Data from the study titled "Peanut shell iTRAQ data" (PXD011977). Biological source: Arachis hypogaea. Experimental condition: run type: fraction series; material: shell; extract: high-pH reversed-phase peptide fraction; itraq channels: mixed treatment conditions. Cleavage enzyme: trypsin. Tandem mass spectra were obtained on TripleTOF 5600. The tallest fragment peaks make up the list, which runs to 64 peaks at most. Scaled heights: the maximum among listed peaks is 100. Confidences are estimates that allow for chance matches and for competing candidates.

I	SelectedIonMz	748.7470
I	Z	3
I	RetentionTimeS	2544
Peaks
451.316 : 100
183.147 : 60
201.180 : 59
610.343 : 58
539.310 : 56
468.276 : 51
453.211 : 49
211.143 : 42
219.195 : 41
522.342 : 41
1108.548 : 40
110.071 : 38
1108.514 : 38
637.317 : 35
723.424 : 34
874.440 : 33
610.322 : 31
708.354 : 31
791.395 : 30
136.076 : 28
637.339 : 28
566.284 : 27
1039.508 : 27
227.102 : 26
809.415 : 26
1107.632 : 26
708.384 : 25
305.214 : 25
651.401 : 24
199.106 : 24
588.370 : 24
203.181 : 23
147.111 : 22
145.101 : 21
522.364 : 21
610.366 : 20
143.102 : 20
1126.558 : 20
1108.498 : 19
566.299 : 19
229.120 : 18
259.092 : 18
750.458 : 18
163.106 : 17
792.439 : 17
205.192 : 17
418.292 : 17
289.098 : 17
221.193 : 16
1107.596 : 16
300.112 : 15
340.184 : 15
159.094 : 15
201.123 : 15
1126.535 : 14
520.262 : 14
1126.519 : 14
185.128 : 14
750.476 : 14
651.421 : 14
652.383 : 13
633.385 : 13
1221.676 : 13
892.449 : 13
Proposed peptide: (ac)-ATTHLAATTESLALAVEAK(itraq8) (confident)
Mods: acetylation on the N-terminus and an iTRAQ 8-plex tag on K19
Elemental formula: C91[13C]7H166N25[15N]O33
Bonds covered: 11 of 18
Neutral mass: 2243.219 Da
Residues the ladder does not order: A1-H4, T9-E10, L12-A15
Assigned peaks: 451.316 (y1+); 453.211 (b4+); 110.071 (Imm-H); 1108.514 (b11-H2O+); 708.354 (b7+); 791.395 (b8-H2O+); 637.339 (b6+); 1039.508 (b10+); 809.415 (b8+); 305.214 (intact tag); 651.401 (y3+); 522.364 (y2+); 566.299 (b5+); 750.458 (y4+); 1126.535 (b11+); 520.262 (b10++); 633.385 (y3-H2O+); 892.449 (b9-H2O+)